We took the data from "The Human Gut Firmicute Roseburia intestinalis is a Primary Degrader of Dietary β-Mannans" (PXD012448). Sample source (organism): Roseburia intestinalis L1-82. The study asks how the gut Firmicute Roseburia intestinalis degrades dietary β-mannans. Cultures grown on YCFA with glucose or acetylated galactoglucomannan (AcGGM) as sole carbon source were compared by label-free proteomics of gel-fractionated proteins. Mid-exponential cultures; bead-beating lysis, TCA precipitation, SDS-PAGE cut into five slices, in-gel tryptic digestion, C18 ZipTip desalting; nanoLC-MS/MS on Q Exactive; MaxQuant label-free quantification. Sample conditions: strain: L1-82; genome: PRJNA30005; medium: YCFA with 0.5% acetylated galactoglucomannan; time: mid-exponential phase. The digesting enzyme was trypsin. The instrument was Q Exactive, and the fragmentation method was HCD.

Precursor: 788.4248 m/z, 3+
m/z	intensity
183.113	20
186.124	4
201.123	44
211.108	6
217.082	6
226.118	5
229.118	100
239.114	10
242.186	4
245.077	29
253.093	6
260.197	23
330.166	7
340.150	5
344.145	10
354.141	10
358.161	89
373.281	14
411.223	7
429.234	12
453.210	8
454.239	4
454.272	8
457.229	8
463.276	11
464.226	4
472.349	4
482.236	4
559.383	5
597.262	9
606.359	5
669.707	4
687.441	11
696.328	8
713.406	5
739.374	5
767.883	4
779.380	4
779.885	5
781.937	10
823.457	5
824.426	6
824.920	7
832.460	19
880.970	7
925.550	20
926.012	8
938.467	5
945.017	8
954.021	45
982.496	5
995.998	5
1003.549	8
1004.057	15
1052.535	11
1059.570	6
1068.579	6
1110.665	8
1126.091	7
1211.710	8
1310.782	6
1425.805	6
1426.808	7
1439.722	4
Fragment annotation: [(186.124, "GK internal"), (201.123, "a2+"), (211.108, "b2-H2O+"), (217.082, "DE-CO internal"), (229.118, "b2+"), (239.114, "TH internal"), (242.186, "y2-H2O+"), (245.077, "DE internal"), (253.093, "HD internal"), (260.197, "y2+"), (330.166, "a3+"), (340.150, "b3-H2O+"), (344.145, "DEV internal"), (354.141, "THD internal"), (358.161, "b3+"), (373.281, "y3+"), (429.234, "a4+"), (453.210, "VTHD internal"), (454.272, "y9-H2O++"), (457.229, "b4+"), (463.276, "y9++"), (472.349, "y4+"), (559.383, "y5+"), (606.359, "y12++"), (687.441, "y7+"), (713.406, "y14++"), (779.380, "b15-H2O++"), (779.885, "b15-NH3++"), (781.937, "y15++"), (823.457, "y16-H2O++"), (832.460, "y16++"), (925.550, "y9+"), (945.017, "y19-H2O++"), (954.021, "y19++"), (995.998, "b20++"), (1003.549, "y20++"), (1004.057, "y20++ 13C"), (1052.535, "b21++"), (1059.570, "y21-NH3++"), (1110.665, "y11+"), (1211.710, "y12+"), (1310.782, "y13+"), (1425.805, "y14+"), (1426.808, "y14+ 13C")]
Sequence: LDEVGSVTHDVTGKHTGASVLLK
Chance of being right: 0.99
Bonds covered: 15 of 22
Protein match: Small ribosomal subunit protein uS5 (rpsE, C7GCY7)
Precursor neutral mass: 2362.253 Da
Order not fixed by the main ion series: L1-D2, G5-V7, G13-K14, H15-T16, G17-A18, L22-K23